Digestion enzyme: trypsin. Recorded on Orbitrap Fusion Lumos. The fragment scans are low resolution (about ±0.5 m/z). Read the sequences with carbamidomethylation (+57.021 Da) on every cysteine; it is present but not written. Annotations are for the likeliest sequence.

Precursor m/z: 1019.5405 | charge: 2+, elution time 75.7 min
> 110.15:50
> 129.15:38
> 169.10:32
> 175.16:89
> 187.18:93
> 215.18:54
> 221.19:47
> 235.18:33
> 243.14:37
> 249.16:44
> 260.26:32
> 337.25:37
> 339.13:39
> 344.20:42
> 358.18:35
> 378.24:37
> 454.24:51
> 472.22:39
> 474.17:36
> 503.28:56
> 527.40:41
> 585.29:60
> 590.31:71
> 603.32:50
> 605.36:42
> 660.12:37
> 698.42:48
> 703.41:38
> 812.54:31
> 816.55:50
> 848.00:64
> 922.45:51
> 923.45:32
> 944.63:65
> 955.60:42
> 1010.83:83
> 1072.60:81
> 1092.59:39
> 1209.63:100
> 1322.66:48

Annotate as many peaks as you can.
175.16 y1 +R, 503.28 y5, 590.31 y6 +S, 703.41 y7 +L, 816.55 y8 +L, 944.63 y9 +Q, 1072.60 y10 +Q, 1209.63 y11 +H, 605.36 y11++, 1322.66 y12 +L, 812.54 y15++ +GMI, 848.00 y16++ +A, 215.18 b2 +TI, 344.20 b3 +E, 472.22 b5 +AG, 603.32 b6 +M, 454.24 b5-H2O, 585.29 b6-H2O, 698.42 b7-H2O, 187.18 a2, 1010.83 precursor-H2O++, 110.15 H immonium

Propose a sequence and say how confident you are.
TIEAGMILHQQLLSGAAER 0.99

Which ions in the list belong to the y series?
y1, y5, y6, y7, y8, y9, y10, y11, y12, y15 and y16.

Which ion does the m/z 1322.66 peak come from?
m/z 1322.66 is assigned as y12, that is, the last 12 residues (LHQQLLSGAAER), charge 1+.

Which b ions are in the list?
b2, b3, b5 and b6.